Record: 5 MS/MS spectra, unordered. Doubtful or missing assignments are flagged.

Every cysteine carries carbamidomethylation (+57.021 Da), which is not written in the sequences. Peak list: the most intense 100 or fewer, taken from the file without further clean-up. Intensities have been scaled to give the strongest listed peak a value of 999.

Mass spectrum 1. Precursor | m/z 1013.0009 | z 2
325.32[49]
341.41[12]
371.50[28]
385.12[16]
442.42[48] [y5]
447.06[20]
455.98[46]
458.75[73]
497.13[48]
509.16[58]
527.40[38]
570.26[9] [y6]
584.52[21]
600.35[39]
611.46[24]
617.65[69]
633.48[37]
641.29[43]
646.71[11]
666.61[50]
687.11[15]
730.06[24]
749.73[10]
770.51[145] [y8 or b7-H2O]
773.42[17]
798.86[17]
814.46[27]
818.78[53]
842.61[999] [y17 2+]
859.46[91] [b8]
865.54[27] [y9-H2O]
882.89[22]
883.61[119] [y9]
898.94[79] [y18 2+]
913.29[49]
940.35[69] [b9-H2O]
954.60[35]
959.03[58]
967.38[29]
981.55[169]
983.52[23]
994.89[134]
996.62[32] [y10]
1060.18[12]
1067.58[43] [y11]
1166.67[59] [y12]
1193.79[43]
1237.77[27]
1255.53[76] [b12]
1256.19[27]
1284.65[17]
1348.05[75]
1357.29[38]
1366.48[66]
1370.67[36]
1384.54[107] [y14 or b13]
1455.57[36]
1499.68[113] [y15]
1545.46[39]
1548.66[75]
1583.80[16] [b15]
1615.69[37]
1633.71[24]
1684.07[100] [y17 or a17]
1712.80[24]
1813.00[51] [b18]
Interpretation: DLLPSDM(ox)AVALLEAQAGTGH 95%
Share of listed intensity explained: 53% | Bond coverage: 11 of 19 | From protein: Plectin (PLEC, Q15149) | Position in protein: 3184-3203 | Protein's organism: Homo sapiens

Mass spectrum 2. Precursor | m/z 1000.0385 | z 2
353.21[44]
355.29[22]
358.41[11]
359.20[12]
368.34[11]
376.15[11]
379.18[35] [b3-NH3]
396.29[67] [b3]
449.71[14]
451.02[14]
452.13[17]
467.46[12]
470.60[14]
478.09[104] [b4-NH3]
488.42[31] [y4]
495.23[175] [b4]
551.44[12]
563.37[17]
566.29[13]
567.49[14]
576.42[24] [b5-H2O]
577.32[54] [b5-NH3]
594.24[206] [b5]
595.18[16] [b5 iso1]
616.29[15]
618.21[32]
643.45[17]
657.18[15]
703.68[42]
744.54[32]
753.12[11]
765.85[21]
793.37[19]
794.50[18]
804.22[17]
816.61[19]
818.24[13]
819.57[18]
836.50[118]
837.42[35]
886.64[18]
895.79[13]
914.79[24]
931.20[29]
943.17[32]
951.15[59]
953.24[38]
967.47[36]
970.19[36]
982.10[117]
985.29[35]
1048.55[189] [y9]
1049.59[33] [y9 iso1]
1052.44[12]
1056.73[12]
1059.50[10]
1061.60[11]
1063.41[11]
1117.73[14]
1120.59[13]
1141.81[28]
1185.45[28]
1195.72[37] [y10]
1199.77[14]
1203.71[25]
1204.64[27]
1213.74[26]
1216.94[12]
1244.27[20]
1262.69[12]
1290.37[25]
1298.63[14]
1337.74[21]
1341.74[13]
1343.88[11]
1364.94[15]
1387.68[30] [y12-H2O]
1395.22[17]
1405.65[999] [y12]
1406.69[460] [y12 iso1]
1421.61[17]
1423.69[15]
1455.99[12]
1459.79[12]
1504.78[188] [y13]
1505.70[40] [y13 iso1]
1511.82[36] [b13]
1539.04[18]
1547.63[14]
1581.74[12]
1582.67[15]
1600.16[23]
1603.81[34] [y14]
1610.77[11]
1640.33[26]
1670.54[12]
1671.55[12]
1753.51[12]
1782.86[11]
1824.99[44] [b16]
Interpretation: (+26)-QLQVVPLFGDM(ox)QIELAR 85%
Share of listed intensity explained: 62% | Bond coverage: 7 of 16

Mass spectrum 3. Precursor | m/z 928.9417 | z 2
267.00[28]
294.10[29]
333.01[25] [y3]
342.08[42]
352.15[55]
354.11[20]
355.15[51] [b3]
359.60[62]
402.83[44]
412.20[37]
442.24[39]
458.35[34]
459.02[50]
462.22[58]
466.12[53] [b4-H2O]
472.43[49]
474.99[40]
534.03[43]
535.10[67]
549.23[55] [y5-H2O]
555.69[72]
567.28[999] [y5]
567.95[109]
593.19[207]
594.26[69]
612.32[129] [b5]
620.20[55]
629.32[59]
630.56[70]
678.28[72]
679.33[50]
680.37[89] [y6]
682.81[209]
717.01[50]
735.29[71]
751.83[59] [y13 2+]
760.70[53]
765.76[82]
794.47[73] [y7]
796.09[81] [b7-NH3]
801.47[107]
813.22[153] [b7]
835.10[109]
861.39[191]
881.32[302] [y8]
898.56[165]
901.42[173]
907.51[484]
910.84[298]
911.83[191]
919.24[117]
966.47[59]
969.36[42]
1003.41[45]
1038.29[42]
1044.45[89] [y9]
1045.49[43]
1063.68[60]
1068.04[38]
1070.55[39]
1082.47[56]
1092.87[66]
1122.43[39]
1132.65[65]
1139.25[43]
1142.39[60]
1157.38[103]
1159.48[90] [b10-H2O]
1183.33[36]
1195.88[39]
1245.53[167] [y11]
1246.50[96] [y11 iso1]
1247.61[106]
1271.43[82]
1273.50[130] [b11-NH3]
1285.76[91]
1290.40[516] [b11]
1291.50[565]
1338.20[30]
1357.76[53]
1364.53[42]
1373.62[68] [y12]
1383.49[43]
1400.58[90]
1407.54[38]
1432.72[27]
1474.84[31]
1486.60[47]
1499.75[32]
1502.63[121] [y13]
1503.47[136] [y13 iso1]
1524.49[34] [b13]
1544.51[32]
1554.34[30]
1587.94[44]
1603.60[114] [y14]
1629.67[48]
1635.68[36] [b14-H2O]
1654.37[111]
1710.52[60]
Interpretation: (+26)-NLTEQNSYSNIPHEGK 90%
Share of listed intensity explained: 37% | Bond coverage: 10 of 15

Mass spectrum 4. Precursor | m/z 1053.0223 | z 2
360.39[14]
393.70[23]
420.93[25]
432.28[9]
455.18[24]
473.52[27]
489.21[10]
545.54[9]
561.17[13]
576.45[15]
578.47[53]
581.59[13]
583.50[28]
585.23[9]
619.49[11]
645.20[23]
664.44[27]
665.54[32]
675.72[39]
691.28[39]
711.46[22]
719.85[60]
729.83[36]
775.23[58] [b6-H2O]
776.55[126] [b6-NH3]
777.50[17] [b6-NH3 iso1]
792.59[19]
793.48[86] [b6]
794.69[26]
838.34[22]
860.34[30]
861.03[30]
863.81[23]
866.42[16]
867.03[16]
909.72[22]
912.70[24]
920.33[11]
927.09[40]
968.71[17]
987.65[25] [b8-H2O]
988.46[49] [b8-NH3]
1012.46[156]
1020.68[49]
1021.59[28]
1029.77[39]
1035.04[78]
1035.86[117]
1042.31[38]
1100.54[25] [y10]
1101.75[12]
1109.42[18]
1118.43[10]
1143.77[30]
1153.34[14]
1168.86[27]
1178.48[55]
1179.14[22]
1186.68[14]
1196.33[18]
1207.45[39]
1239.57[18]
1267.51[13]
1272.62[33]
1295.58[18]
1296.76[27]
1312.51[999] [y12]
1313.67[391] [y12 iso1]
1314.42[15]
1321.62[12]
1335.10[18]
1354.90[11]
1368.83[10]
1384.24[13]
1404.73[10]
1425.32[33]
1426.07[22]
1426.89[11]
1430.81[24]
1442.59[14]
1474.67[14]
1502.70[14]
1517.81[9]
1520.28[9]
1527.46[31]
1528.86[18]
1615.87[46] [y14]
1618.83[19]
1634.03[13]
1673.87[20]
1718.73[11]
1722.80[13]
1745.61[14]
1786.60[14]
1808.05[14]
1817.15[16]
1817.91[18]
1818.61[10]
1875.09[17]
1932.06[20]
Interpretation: QTLM(ox)W(kyn)IPDSFFSSLLSGR 40%

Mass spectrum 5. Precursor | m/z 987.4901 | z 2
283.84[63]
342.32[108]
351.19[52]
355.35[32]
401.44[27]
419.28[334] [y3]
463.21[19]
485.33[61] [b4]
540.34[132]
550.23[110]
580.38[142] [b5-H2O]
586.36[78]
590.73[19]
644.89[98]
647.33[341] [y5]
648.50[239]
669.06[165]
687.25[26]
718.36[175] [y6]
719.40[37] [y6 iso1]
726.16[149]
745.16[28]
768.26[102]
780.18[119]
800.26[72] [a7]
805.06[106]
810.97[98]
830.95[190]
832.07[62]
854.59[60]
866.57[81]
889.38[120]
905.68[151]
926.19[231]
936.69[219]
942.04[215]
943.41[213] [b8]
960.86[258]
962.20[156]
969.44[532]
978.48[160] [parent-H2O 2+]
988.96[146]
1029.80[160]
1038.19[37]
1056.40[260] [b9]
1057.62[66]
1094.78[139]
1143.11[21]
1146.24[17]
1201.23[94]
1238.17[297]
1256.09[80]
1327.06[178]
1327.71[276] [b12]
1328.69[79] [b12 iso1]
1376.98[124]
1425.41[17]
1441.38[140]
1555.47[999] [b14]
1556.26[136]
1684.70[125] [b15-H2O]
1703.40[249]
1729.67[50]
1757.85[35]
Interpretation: (+26)-IEESITEDLSLADLM(ox)PR 80%; (+26)-IEESITEDLSLADLMP(ox)R 5%
From protein: Exosome RNA helicase MTR4 (MTREX, P42285) | Position in protein: 82-98 | Protein's organism: Homo sapiens

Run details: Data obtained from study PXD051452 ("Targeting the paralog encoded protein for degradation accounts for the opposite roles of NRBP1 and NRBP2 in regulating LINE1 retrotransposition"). The sample was taken from Homo sapiens. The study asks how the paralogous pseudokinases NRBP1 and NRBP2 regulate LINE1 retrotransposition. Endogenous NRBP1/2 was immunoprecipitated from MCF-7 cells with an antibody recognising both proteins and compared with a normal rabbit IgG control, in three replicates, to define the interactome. Proteins were subjected to digestion with trypsin. Fragment masses are of low resolution, good to about 0.5 m/z.